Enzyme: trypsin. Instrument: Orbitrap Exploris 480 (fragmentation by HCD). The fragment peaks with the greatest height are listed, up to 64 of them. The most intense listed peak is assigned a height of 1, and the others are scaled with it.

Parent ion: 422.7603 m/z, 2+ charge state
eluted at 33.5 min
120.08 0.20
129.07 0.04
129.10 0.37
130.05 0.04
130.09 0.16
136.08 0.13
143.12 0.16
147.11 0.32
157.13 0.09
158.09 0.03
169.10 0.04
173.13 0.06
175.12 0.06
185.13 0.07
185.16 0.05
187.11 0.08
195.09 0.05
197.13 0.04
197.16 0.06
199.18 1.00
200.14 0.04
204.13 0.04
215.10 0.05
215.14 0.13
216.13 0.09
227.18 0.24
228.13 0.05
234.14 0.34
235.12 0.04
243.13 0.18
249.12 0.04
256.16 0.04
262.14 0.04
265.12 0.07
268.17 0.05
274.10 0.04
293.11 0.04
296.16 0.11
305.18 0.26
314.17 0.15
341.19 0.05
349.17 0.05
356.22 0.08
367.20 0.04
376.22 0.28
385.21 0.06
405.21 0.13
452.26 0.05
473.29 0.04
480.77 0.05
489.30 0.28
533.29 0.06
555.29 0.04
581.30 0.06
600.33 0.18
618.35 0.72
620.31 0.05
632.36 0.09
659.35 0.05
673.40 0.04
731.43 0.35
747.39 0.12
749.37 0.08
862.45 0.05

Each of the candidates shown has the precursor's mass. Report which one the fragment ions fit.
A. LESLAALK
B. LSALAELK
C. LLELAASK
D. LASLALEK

Candidate C. b and y ions matched: 3 for A, 2 for B, 9 for C and 3 for D.

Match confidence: 99%
Annotated peaks:
199.18: a2
618.35: y6
129.10: y1-H2O
731.43: y7
234.14: y2
147.11: y1
376.22: y4
489.30: y5
305.18: y3
227.18: b2
243.13: int LE
600.33: y6-H2O
130.09: y1-NH3
314.17: int ELA
215.14: int LE-CO
296.16: int ELA-H2O
157.13: int LA-CO
216.13: y2-H2O
356.22: b3
185.13: int LA
385.21: int ELAA
256.16: int LAA